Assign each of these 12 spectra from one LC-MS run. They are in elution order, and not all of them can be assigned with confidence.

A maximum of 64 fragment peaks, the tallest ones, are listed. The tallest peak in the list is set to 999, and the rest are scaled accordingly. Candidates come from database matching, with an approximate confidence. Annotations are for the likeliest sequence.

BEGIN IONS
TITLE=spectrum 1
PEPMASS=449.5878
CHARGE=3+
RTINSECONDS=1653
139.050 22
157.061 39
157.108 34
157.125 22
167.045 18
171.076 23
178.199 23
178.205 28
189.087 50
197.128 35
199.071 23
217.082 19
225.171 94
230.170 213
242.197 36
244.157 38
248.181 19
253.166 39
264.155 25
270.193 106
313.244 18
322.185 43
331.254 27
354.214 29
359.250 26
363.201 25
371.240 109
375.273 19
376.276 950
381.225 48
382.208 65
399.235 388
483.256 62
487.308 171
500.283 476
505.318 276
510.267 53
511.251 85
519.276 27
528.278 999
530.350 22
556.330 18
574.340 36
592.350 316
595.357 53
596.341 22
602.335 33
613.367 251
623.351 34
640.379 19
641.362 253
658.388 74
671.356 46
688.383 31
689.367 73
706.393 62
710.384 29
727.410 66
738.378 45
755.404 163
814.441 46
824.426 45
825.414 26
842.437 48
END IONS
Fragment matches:
  528.278 b4
  376.276 y1
  500.283 a4
  399.235 b3
  592.350 y3
  505.318 y2
  641.362 b5
  613.367 a5
  230.170 cleaved tag
  487.308 y2-H2O
  755.404 b6
  371.240 a3
  270.193 b2
  511.251 b4-NH3
  689.367 y4-NH3
  727.410 a6
  382.208 b3-NH3
  706.393 y4
  510.267 b4-H2O
  189.087 int(SE-CO)
  381.225 b3-H2O
  842.437 b7
  814.441 a7
  824.426 b7-H2O
  738.378 b6-NH3
  253.166 y2^2
  244.157 y2-H2O^2
  574.340 y3-H2O
  242.197 a2
  623.351 b5-H2O
  688.383 y4-H2O
  359.250 y1-NH3
  825.414 b7-NH3
  199.071 int(SE-H2O)
  217.082 int(SE)
Peptide: RLEELNSEK[TMT6plex]
Estimated probability: 0.99
Monoisotopic mass: 1345.7404 Da; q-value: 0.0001; Protein's organism: Mus musculus; Order not fixed by the main ion series: R1-L2

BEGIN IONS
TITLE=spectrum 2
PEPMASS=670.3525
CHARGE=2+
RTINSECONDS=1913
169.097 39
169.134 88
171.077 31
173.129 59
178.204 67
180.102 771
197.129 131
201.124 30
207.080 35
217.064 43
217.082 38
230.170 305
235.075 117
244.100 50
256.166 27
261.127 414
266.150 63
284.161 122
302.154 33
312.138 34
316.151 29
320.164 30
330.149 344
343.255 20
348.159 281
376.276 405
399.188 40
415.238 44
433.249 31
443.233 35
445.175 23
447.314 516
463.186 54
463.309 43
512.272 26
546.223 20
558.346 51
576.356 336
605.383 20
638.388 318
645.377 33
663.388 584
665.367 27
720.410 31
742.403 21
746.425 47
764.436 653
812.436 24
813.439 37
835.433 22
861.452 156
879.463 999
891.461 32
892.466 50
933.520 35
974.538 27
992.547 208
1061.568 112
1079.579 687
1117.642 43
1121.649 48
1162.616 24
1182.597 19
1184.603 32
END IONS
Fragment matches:
  879.463 y6
  1079.579 y8
  764.436 y5
  663.388 y4
  447.314 y2
  261.127 b2
  376.276 y1
  330.149 b3-H2O
  576.356 y3
  230.170 cleaved tag
  348.159 b3
  992.547 y7
  861.452 y6-H2O
  197.129 b2-CH4SO
  284.161 b3-CH4SO
  235.075 int(M[Oxidation]S)
  1061.568 y8-H2O
  173.129 int(SI-CO)
  463.186 int(M[Oxidation]SID)
  558.346 y3-H2O
  746.425 y5-H2O
  217.064 int(M[Oxidation]S-H2O)
  217.082 int(DT)
  207.080 int(M[Oxidation]S-CO)
  443.233 b4-H2O
  645.377 y4-H2O
  320.164 a3
  201.124 int(SI)
  316.151 int(SID)
  974.538 y7-H2O
  512.272 b5-CH4SO
  1162.616 y9-CH4SO
Peptide: IM[Oxidation]SIDTSEAK[TMT6plex]
Estimated probability: 0.99
Monoisotopic mass: 1338.6904 Da; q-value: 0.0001; Protein's organism: Mus musculus; Order not fixed by the main ion series: I1-M2

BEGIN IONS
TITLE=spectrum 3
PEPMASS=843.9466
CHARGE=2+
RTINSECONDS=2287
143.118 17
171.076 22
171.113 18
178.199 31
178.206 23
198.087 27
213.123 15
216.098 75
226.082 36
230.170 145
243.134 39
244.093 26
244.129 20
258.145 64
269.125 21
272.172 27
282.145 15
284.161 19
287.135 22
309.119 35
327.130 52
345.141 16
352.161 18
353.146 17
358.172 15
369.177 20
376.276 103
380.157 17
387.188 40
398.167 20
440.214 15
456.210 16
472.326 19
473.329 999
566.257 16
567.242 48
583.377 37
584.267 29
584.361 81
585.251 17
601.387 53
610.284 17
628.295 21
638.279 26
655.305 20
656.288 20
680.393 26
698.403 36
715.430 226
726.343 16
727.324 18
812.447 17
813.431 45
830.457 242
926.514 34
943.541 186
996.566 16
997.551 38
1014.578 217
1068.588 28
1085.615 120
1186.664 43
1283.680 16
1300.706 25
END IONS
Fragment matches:
  473.329 y2
  830.457 y5
  715.430 y4
  1014.578 y7
  943.541 y6
  230.170 cleaved tag
  1085.615 y8
  376.276 y1
  584.361 y3-NH3
  216.098 int(NT)
  258.145 b3
  601.387 y3
  327.130 int(ENT-H2O)
  813.431 y5-NH3
  1186.664 y9
  387.188 b4
  243.134 int(LE)
  997.551 y7-NH3
  583.377 y3-H2O
  698.403 y4-NH3
  226.082 int(EN-H2O)
  926.514 y6-NH3
  584.267 b6-H2O
  1068.588 y8-NH3
  198.087 int(NT-H2O)
  244.093 int(EN)
  1300.706 y10
  287.135 int(NTA)
  269.125 int(NTA-H2O)
  655.305 b7-H2O
  656.288 b7-NH3
  369.177 b4-H2O
  244.129 int(TAA)
  727.324 b8-NH3
  171.113 int(GL)
  812.447 y5-H2O
  143.118 int(GL-CO)
  585.251 b6-NH3
  1283.680 y10-NH3
  996.566 y7-H2O
  726.343 b8-H2O
  345.141 int(ENT)
  358.172 int(NTAA)
Peptide: SGLENTAALDNQPK[TMT6plex]
Estimated probability: 0.99
Monoisotopic mass: 1685.8787 Da; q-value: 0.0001; Protein's organism: Mus musculus; Order not fixed by the main ion series: S1-L3

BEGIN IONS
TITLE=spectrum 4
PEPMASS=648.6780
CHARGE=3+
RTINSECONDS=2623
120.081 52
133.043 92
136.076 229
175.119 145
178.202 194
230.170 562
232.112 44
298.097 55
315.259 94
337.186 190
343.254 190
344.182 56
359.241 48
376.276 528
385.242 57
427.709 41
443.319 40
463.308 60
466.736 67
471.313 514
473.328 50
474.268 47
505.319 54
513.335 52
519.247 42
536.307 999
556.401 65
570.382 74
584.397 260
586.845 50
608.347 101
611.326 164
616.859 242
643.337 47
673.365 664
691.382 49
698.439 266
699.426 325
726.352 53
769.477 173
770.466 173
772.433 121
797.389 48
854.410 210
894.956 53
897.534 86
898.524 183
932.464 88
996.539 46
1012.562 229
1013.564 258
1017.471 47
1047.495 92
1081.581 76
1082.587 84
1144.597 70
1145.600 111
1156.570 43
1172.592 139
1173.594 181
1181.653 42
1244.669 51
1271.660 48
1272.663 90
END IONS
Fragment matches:
  536.307 y2
  673.365 y3
  230.170 cleaved tag
  376.276 y1
  471.313 b2
  698.439 b4
  584.397 b3
  1013.564 b7 isotope
  1012.562 b7
  337.186 y3^2
  343.254 b1
  1173.594 b8 isotope
  769.477 b5
  1172.592 b8
  772.433 y4
  315.259 a1
  1047.495 y6
  133.043 Imm-C(cam)
  932.464 y5
  897.534 b6
  1144.597 a8
  466.736 y5^2
  556.401 a3
  298.097 int(HC[Carbamidomethyl])
  1271.660 b9
  443.319 a2
Peptide: [TMT6plex]-LQINAQN[Deamidated]C[Carbamidomethyl]VHC[Carbamidomethyl]K[TMT6plex]
Estimated probability: 0.98
Monoisotopic mass: 1943.0123 Da; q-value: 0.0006; Protein's organism: Mus musculus; Order not fixed by the main ion series: none

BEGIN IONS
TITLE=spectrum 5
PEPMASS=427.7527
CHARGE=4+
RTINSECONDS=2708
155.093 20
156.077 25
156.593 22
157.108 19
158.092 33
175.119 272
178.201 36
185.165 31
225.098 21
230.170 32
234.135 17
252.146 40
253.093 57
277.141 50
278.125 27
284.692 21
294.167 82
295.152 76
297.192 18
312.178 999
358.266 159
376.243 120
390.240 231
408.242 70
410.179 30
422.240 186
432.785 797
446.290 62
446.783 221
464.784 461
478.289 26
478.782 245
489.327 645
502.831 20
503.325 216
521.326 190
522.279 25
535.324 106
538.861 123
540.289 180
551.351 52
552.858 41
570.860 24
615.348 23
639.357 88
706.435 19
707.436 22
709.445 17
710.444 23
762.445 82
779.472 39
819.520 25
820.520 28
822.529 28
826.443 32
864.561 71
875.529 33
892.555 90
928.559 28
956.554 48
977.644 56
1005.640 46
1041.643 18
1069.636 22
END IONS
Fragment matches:
  312.178 y2
  175.119 y1
  478.782 b7^2
  422.240 b6^2
  540.289 y4
  535.324 b8^2
  892.555 b7-CH4SO
  639.357 y5
  294.167 y2-H2O
  295.152 y2-NH3
  956.554 b7
  1005.640 b8-CH4SO
  779.472 b6-CH4SO
  158.092 y1-NH3
  826.443 b6-NH3
  230.170 cleaved tag
  410.179 y3-NH3
  928.559 a7
  522.279 y4-H2O
  615.348 b3-NH3
  156.593 y2^2
  1069.636 b8
  157.108 y1-H2O
  1041.643 a8
Peptide: [TMT6plex]-M[Oxidation]VRPGGLLVIDHR
Estimated probability: 0.95
Monoisotopic mass: 1706.9817 Da; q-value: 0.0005; Protein's organism: Mus musculus; Order not fixed by the main ion series: M1-G6, I10-D11

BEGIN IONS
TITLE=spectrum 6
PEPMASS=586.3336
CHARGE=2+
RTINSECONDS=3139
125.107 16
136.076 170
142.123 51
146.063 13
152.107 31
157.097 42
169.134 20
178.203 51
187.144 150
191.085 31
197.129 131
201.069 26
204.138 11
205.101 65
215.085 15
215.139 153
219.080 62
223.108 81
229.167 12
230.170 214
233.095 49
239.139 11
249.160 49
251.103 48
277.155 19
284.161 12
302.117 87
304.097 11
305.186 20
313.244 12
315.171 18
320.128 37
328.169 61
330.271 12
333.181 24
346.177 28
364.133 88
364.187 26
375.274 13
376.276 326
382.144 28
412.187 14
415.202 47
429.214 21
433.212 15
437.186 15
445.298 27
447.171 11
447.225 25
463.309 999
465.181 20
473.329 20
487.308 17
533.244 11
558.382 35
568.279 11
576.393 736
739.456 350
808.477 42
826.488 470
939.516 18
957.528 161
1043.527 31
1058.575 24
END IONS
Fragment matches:
  463.309 y2
  576.393 y3
  826.488 y5
  739.456 y4
  376.276 y1
  230.170 cleaved tag
  136.076 Imm-Y
  957.528 y6
  215.139 b2
  187.144 a2
  197.129 b2-H2O
  364.133 int(MSY-H2O)
  302.117 int(TMS-H2O)
  223.108 int(SY-CO)
  205.101 int(TM-CO)
  219.080 int(MS)
  328.169 b3-H2O
  249.160 int(YL-CO)
  233.095 int(TM)
  251.103 int(SY)
  415.202 b4-H2O
  808.477 y5-H2O
  320.128 int(TMS)
  558.382 y3-H2O
  191.085 int(MS-CO)
  382.144 int(MSY)
  346.177 b3
  445.298 y2-H2O
  364.187 int(SYL)
  201.069 int(MS-H2O)
  1058.575 y7
  277.155 int(YL)
  939.516 y6-H2O
  433.212 b4
  215.085 int(TM-H2O)
Peptide: LTMSYLSK[TMT6plex]
Estimated probability: 0.99
Monoisotopic mass: 1170.6521 Da; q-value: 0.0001; Protein's organism: Mus musculus; Order not fixed by the main ion series: none

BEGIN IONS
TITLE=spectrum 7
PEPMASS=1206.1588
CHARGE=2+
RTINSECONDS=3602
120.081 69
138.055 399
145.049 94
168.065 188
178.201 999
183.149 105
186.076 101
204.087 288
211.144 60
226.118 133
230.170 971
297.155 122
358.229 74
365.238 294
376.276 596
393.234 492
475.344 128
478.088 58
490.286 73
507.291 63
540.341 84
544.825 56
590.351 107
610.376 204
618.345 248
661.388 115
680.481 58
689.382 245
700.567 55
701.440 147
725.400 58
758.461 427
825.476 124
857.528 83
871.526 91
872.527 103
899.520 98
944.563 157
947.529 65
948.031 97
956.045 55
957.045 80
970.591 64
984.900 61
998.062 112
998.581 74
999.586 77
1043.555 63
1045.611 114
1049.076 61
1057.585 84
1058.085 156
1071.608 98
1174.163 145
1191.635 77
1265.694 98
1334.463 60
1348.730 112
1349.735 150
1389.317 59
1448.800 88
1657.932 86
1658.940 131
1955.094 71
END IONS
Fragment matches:
  230.170 cleaved tag
  376.276 y1
  393.234 b1
  758.461 y5
  365.238 a1
  618.345 b3
  689.382 b4
  944.563 y7
  1349.735 y11-CH4SO isotope
  701.440 y4
  1658.940 y14-CH4SO isotope
  475.344 y2
  297.155 int(PQA)
  661.388 a4
  1045.611 y8
  1348.730 y11-CH4SO
  590.351 a3
  872.527 a6 isotope
  1265.694 y10
  899.520 b6
  871.526 a6
  1657.932 y14-CH4SO
  857.528 y6
  999.586 b7 isotope
  1191.635 y9-NH3
  998.581 b7
  490.286 b2
  970.591 a7
  507.291 int(PQAPI)
Peptide: [TMT6plex]-YPQAPIVM[Oxidation]GYTSVGPEVK[TMT6plex] at M+1
Estimated probability: 0.99
Monoisotopic mass: 2409.3020 Da; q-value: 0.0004; Protein's organism: Mus musculus; Order not fixed by the main ion series: P5-I6, G9-Y10, P15-E16

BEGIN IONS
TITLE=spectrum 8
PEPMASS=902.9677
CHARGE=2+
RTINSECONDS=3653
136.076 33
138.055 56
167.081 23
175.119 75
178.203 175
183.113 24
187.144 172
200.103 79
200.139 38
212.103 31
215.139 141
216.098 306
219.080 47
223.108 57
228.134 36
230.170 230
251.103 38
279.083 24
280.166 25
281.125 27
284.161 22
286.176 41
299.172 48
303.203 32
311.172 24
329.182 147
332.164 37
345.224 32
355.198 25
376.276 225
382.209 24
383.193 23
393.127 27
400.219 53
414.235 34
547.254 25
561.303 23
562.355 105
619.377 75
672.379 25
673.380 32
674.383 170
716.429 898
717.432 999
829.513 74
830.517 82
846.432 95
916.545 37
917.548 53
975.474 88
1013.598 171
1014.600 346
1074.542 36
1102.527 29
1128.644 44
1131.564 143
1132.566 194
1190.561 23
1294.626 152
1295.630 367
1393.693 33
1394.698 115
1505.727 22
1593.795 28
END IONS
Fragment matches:
  716.429 y4
  216.098 b2
  230.170 cleaved tag
  376.276 y1
  1013.598 y7
  329.182 b3
  562.355 y2
  619.377 y3
  829.513 y5
  400.219 b4
  299.172 int(NLA)
  916.545 y6
  332.164 int(LAM[Oxidation])
  393.127 int(M[Oxidation]MN)
  355.198 int(SLPG)
  547.254 b5
  311.172 b3-H2O
  382.209 b4-H2O
  383.193 b4-NH3
Peptide: TNLAM[Oxidation]MNPSLPGWK[TMT6plex]
Estimated probability: 0.85
Not ruled out: TNLAMM[Oxidation]NPSLPGWK[TMT6plex] (0.15)
Monoisotopic mass: 1803.9215 Da; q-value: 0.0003; Protein's organism: Mus musculus; Order not fixed by the main ion series: T1-N2, M6-N7

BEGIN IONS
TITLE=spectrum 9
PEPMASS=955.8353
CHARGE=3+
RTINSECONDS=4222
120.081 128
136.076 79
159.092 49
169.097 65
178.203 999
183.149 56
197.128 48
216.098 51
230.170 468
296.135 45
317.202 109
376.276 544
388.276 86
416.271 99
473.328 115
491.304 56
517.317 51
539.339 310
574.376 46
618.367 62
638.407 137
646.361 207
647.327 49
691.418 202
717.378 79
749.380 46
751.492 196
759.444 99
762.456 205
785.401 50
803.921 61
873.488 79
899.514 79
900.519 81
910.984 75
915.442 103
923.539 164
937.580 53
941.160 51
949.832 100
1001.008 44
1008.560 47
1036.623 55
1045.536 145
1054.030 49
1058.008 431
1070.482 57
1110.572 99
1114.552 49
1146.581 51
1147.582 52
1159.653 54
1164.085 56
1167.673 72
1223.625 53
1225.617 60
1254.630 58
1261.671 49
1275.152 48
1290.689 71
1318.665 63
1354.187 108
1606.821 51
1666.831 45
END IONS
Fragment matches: no assignments
Peptide: no peptide assigned

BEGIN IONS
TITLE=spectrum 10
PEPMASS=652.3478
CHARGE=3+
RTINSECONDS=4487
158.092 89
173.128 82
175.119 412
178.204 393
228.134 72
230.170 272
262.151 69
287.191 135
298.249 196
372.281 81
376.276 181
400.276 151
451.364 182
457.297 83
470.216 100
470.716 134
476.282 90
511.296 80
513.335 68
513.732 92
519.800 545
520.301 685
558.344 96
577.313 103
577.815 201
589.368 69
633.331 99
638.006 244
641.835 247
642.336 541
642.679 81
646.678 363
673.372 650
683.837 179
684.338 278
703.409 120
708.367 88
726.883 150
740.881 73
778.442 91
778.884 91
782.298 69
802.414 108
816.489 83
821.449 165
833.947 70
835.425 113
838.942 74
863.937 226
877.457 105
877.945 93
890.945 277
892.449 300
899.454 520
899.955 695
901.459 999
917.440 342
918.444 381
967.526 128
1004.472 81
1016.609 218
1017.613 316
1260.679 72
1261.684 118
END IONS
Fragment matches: no assignments
Peptide: unidentified

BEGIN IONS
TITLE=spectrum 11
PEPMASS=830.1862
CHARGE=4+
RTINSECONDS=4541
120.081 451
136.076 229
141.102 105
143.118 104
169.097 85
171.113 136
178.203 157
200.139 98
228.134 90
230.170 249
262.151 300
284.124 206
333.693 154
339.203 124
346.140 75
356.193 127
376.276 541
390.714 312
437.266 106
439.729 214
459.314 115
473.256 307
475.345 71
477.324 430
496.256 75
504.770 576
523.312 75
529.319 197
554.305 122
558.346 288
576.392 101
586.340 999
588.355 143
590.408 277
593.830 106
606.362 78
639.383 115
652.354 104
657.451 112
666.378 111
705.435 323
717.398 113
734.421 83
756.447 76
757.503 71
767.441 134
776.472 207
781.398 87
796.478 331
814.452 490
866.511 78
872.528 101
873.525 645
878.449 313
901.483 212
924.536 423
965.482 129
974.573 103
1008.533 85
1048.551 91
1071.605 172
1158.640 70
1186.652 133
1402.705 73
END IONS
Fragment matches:
  586.340 b3
  873.525 y6
  376.276 y1
  120.081 Imm-F
  477.324 y2
  924.536 b6
  796.478 b5
  705.435 y4
  473.256 b2
  558.346 a3
  590.408 y3
  230.170 cleaved tag
  136.076 Imm-Y
  776.472 y5
  284.124 int(PAD)
  1071.605 b7
  339.203 int(PLQ)
  459.314 y2-H2O
  437.266 y6^2
  141.102 int(PA-CO)
  974.573 y7
  200.139 int(NI-CO)
  228.134 int(NI)
  169.097 int(PA)
  1402.705 b10
  1158.640 b8
Peptide: [TMT6plex]-ENIPLQFSEDC[Carbamidomethyl]LYLNIYTPADLTK[TMT6plex] at M+2
Estimated probability: 0.90
Not ruled out: [TMT6plex]-ENIPLQFSEDC[Carbamidomethyl]LYLN[Deamidated]IYTPADLTK[TMT6plex] at M+1 (0.10)
Monoisotopic mass: 3314.7150 Da; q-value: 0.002; Protein's organism: Mus musculus; Order not fixed by the main ion series: E1-N2, P4-L5, E9-D10, C11-Y17

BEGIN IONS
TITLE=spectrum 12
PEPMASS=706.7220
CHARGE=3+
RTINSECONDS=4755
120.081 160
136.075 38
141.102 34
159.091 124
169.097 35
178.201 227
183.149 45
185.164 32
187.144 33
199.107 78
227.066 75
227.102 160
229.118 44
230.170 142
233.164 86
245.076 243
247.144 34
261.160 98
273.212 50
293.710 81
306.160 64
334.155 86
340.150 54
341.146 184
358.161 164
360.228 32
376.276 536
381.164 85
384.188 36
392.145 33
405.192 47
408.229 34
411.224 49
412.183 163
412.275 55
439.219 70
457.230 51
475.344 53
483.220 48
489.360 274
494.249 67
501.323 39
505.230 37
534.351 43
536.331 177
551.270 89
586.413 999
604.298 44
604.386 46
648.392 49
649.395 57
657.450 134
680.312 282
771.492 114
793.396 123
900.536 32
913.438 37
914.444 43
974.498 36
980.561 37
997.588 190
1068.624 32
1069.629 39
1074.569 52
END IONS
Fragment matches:
  586.413 y3
  376.276 y1
  489.360 y2
  245.076 b2
  997.588 y7
  341.146 int(PEN)
  358.161 b3
  412.183 int(APEN)
  120.081 Imm-F
  227.102 int(PE)
  230.170 cleaved tag
  657.450 y4
  159.091 Imm-W
  771.492 y5
  261.160 int(FI)
  233.164 int(FI-CO)
  334.155 int(FW)
  293.710 y3^2
  199.107 int(PE-CO)
  227.066 b2-H2O
  439.219 b4-H2O
  306.160 int(FW-CO)
  340.150 b3-H2O
  457.230 b4
  405.192 int(FWA)
  229.118 int(DL)
  604.298 b5
  1069.629 y8 isotope
  980.561 y7-NH3
  169.097 int(AP)
  141.102 int(AP-CO)
  247.144 int(VF)
  408.229 int(FIF)
  1068.624 y8
  900.536 y6
  360.228 int(LVF)
Peptide: EDLVFIFWAPENAPLK[TMT6plex]
Estimated probability: 0.99
Monoisotopic mass: 2117.1400 Da; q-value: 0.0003; Protein's organism: Mus musculus; Order not fixed by the main ion series: E1-D2, I6-W8

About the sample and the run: Organism: Mus musculus. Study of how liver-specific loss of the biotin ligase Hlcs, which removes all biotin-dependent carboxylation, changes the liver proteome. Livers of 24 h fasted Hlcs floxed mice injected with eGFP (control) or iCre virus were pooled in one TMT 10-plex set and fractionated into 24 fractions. Experimental condition: run type: fraction series; material: liver; genotype: Hlcs floxed; time: 24 h fasted; tmt mix: eGFP-injected control and iCre-injected Hlcs liver knockout; fraction: 6. The proteins underwent trypsin digestion. Instrument: Orbitrap Fusion Lumos, HCD.